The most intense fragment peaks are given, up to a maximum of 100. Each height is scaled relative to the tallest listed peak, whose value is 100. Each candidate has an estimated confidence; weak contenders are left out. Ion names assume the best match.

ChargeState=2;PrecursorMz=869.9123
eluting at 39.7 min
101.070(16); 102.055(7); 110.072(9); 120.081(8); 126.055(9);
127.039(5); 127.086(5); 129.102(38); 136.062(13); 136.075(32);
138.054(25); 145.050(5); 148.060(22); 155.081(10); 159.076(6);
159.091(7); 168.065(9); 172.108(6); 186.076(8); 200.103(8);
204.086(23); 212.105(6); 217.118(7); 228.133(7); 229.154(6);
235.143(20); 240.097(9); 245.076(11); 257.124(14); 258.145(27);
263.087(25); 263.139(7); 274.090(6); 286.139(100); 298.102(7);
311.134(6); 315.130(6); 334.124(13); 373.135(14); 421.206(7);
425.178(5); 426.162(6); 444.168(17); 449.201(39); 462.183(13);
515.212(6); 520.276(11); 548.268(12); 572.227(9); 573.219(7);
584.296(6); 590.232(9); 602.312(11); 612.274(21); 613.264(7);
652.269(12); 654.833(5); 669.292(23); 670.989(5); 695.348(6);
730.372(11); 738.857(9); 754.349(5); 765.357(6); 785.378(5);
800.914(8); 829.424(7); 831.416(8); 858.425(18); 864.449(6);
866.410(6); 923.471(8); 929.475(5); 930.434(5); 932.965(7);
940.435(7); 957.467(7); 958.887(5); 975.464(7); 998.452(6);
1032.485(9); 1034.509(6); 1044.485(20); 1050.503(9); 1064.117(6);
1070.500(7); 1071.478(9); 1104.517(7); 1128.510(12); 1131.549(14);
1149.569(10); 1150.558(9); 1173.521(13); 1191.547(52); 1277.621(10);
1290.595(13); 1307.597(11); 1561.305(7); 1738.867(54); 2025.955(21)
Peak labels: {"y1 +E": 148.060, "y2 +D": 263.087, "y3 +A": 334.124, "y4 +Q": 462.183, "y5 +Q": 590.232, "y9": 975.464, "y10 +E": 1104.517, "y11 +S": 1191.547, "y12 +V": 1290.595, "b3 +DGI": 286.139, "b4 +Y": 449.201, "b5 +V": 548.268, "b10": 1050.503, "b11 +V": 1149.569, "b12 +Q": 1277.621, "b14²⁺ +QA": 738.857, "y2-H2O": 245.076, "y4-H2O": 444.168, "y5-H2O": 572.227, "y5-NH3": 573.219, "y9-H2O": 957.467, "y11-H2O": 1173.521, "b10-H2O": 1032.485, "b11-H2O": 1131.549, "a3": 258.145, "a4": 421.206, "a5": 520.276, "internal-GT": 159.076, "internal-QA-CO": 172.108, "internal-QA": 200.103, "internal-VQ": 228.133, "internal-YV-CO": 235.143, "internal-QQ": 257.124, "internal-YV": 263.139, "internal-QAD": 315.130, "imm. Q": 101.070, "imm. E": 102.055, "imm. Y": 136.075}
Hits:
1. DGIYVSEKGTVQQADE: 99%
Chemical formula: C73H115N19O30 | Theoretical neutral mass: 1737.8057 Da | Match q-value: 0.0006 | Order not shown by the fragments: D1-I3, K8-T10

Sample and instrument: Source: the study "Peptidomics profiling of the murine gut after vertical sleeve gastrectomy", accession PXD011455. Organism(s): Mus musculus. Sample conditions: extract: 80% acetonitrile supernatant, HLB solid phase extraction, reduced and alkylated peptides. No protease digestion was performed before the peptides were measured. Spectrometer: Q Exactive.